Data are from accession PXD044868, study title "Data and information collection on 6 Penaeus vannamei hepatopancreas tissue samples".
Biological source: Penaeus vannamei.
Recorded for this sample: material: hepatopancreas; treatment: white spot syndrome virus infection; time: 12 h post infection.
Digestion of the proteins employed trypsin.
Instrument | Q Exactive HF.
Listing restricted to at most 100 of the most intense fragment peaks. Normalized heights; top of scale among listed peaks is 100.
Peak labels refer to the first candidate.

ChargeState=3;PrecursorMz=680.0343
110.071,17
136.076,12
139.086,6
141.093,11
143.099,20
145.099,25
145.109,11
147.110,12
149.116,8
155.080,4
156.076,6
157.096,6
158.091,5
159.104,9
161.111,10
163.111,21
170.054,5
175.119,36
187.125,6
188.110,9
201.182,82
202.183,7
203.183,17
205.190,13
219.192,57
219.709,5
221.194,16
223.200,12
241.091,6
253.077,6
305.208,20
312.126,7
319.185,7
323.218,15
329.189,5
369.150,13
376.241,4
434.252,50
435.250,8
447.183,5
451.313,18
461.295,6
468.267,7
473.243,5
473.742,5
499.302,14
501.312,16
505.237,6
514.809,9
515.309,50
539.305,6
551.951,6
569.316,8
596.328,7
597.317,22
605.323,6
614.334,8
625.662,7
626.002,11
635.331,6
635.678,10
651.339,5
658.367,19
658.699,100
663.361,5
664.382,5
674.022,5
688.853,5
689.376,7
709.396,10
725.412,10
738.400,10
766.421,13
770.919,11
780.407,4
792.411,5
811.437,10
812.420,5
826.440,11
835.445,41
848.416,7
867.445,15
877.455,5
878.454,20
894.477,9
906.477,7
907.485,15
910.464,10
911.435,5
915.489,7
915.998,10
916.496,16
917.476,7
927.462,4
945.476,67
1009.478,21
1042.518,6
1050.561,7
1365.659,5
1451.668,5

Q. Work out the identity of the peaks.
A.
175.119	y1
1009.478	y8
505.237	y8++
434.252	b1
597.317	b2
515.309	b3++
738.400	b7++
158.091	y1-NH3
945.476	y8-CH4SO
473.243	y8-CH4SO++
569.316	a2
658.699	parent-CH4SO+++
674.022	parent-H2O+++
136.076	immonium Y
473.742	y8-CH4SO++ 13C

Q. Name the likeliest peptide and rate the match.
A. (+304.21)-EYK(+304.21)PGYEM(+15.99)LQR
Est. probability: 0.95

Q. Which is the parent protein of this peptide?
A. Hemocytin (C7M84_019117, A0A3R7QC43), residues 347 to 357.

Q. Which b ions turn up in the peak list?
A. b1, b2, b3 and b7.